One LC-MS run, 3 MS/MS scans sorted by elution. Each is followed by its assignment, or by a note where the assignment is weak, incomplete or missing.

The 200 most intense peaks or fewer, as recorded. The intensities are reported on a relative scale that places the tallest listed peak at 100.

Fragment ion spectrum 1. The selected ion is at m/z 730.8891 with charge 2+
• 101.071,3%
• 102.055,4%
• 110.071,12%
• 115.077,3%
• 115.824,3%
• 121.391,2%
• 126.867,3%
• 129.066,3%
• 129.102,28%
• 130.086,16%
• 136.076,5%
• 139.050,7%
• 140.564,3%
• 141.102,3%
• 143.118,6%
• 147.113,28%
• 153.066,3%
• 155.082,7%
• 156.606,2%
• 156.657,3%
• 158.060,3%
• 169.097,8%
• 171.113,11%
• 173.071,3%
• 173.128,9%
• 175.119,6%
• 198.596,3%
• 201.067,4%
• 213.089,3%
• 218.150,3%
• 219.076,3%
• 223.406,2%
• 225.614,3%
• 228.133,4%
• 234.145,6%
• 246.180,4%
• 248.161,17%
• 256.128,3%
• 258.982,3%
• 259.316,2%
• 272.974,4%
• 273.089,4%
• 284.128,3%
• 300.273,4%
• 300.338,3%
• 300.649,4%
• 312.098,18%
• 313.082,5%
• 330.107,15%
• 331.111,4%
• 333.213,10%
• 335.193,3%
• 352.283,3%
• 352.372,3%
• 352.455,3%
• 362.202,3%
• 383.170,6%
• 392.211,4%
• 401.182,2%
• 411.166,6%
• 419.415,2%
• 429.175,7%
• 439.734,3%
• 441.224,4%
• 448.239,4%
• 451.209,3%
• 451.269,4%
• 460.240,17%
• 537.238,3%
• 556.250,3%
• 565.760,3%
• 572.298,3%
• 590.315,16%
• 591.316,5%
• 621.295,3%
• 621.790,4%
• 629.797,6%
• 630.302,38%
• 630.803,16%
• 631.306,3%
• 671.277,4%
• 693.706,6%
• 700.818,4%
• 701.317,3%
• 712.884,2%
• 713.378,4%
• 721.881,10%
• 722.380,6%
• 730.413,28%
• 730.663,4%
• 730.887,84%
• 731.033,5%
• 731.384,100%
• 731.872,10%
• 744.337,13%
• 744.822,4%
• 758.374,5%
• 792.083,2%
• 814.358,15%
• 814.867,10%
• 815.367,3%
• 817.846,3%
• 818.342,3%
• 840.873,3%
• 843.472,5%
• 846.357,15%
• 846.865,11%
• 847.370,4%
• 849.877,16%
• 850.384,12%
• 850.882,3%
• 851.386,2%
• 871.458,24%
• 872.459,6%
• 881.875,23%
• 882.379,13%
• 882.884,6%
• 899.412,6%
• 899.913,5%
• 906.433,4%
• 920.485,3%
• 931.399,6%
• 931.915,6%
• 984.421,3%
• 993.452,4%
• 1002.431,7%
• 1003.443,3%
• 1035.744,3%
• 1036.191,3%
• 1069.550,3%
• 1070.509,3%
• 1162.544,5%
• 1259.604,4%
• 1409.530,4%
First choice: [Acetyl]-SRQTATALPTGTSK
Confidence in the match: 90%
Explained peaks:
mz,ion
147.113,y1 +K
234.145,y2 +S
335.193,y3 +T
392.211,y4 +G
590.315,y6 +PT
758.374,b7
871.458,b8 +L
1069.550,b10 +PT
129.102,y1-18
130.086,y1-17
572.298,y6-18
102.055,a1
721.881,parent-18^2
730.887,parent^2
101.071,Q immonium
591.316,y6 iso1
722.380,parent-18^2 iso1
731.384,parent^2 iso1
872.459,b8 iso1

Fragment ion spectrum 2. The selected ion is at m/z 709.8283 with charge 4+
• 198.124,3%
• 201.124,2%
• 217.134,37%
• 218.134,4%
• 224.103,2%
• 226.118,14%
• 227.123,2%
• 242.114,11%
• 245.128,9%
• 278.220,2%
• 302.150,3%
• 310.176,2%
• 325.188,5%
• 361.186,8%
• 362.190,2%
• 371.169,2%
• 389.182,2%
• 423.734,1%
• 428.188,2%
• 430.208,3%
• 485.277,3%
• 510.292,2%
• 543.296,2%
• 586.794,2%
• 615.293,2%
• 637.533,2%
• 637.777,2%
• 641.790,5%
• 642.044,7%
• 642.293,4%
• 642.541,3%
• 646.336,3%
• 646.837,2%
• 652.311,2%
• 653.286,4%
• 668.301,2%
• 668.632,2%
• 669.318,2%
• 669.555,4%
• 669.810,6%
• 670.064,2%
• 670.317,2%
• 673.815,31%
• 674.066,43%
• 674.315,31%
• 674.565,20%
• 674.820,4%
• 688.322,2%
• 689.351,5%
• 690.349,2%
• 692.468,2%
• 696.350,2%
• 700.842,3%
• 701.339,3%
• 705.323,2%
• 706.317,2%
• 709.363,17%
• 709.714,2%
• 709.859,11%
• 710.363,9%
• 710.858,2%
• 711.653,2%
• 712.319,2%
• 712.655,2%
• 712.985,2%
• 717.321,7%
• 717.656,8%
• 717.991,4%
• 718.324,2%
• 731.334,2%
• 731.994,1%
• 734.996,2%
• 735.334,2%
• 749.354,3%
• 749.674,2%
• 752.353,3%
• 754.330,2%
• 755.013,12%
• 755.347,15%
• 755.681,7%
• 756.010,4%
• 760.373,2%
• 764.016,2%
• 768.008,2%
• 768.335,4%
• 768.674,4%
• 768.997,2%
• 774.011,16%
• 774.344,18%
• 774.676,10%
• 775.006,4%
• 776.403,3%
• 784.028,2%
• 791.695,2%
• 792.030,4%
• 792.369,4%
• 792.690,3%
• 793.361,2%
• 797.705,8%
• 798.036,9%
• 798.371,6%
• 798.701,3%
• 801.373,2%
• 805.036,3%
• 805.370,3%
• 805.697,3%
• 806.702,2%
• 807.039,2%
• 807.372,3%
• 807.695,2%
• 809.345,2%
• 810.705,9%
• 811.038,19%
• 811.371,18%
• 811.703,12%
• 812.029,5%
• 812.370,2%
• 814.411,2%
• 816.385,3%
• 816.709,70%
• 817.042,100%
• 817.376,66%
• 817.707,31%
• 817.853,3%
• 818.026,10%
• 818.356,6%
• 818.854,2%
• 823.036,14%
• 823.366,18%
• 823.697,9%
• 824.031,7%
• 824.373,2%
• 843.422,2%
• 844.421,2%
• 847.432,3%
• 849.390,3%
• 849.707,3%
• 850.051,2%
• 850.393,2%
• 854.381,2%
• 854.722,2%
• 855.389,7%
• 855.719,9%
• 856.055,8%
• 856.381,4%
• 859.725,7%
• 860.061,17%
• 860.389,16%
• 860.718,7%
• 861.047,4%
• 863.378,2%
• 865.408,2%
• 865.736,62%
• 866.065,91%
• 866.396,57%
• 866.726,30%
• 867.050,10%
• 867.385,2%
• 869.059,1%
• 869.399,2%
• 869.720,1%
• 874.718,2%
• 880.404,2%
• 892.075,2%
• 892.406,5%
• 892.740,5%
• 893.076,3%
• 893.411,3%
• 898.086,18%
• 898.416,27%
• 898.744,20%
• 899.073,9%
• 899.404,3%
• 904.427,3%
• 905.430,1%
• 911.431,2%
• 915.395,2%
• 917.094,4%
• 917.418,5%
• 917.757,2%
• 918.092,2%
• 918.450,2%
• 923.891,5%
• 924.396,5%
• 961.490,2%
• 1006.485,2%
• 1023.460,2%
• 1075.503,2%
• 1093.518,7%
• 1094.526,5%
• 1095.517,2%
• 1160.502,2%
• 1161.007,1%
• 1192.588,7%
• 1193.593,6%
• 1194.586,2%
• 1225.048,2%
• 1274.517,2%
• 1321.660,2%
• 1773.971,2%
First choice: MIISTM[Oxidation]EPQVSNGPTSNTSNGPSSNNR
Confidence in the match: 55%
Explained peaks:
mz,ion
674.315,y6
731.334,y7 +G
668.301,y13^2
245.128,b2 +MI
915.395,y9-17
793.361,y16-18^2
217.134,a2
705.323,parent-18^4

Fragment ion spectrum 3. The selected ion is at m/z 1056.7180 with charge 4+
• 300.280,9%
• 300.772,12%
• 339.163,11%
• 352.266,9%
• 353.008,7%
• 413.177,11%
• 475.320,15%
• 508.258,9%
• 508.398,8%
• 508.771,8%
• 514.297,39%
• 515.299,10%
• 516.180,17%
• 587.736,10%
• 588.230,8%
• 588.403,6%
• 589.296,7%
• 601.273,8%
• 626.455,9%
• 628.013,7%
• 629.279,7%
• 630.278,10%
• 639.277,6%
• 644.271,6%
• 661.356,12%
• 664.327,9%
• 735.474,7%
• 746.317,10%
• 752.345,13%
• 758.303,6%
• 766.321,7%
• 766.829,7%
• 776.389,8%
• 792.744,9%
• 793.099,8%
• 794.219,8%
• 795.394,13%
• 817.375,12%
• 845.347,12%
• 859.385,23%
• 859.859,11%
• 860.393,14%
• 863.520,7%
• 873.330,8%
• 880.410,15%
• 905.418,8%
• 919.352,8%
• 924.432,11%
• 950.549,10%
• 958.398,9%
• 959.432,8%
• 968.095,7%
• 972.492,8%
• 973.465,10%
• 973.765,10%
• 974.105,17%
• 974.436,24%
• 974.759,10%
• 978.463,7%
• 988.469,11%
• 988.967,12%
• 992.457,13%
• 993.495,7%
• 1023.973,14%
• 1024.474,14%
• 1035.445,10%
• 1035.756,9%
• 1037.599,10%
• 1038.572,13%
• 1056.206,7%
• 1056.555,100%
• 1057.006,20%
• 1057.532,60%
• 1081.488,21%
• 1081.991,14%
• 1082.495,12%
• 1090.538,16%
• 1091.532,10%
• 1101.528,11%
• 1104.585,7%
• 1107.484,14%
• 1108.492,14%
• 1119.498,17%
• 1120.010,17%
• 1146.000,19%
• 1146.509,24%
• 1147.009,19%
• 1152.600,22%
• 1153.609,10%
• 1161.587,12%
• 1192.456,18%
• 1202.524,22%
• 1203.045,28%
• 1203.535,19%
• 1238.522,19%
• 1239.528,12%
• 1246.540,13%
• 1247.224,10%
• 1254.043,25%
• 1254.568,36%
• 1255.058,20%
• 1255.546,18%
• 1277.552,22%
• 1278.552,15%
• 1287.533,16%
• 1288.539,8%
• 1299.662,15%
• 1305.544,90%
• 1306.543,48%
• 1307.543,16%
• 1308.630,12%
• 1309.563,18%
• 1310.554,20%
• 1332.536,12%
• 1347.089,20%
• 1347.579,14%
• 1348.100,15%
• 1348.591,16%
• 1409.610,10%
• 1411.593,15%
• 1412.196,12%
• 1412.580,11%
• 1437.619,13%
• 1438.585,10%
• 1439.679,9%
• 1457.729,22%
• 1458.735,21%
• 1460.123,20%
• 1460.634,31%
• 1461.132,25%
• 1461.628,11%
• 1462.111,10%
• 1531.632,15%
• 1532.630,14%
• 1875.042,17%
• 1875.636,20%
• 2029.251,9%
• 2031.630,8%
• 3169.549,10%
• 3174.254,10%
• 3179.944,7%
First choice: SGSGSIDDDRDSLPEWCLEDAEEEMGTFDSSGAFLSLKK
Confidence in the match: 90%
Explained peaks:
mz,ion
475.320,y4
588.403,y5 +L
735.474,y6 +F
863.520,y8 +GA
950.549,y9 +S
1037.599,y10 +S
1152.600,y11 +D
1299.662,y12 +F
1457.729,y14 +GT
988.469,y18^2
1023.973,y19^2 +A
1081.488,y20^2 +D
1146.000,y21^2 +E
1254.043,y23^2 +CL
1347.089,y24^2 +W
1411.593,y25^2 +E
1460.123,y26^2 +P
973.765,y26^3
1192.456,b12
1305.544,b13 +L
1531.632,b15 +PE
766.321,b15^2
587.736,b12-18^2
588.230,b12-17^2
1287.533,b13-18
644.271,b13-18^2
958.398,b18-18^2
1277.552,a13
413.177,PEW internal
758.303,PEWCLE internal
766.829,b15^2 iso1
974.105,y26^3 iso1
974.436,y26^3 iso2
988.967,y18^2 iso1
1024.474,y19^2 iso1
1081.991,y20^2 iso1
1082.495,y20^2 iso2
1146.509,y21^2 iso1
1147.009,y21^2 iso2
1153.609,y11 iso1
1278.552,a13 iso1
1288.539,b13-18 iso1
1306.543,b13 iso1
1307.543,b13 iso2
1347.579,y24^2 iso1
1458.735,y14 iso1
1460.634,y26^2 iso1
1461.132,y26^2 iso2
1461.628,y26^2 iso3
1532.630,b15 iso1
Likely also present: ALESSEELLETANQTLQAMDSEDFPQAAK [z=3] - y6 661.356, y7 776.389, y9 992.457, y10 1107.484, y11 1238.522, y12 1309.563, y13 1437.619

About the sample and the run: Organism: Homo sapiens. GFP-Trap pull-down from transfected HEK293 lysates, on-bead trypsin/LysC digestion, C18 StageTip desalting; nanoLC (50 cm C18, 91 min gradient) on Q Exactive HF-X, data-dependent top-20 HCD, label-free quantification. Experimental condition: strain: HEK293; material: cell lysate; extract: GFP-Trap affinity pull-down. Peptides were produced with trypsin as the protease. Fragmentation was carried out by HCD, with Q Exactive HF-X as the instrument.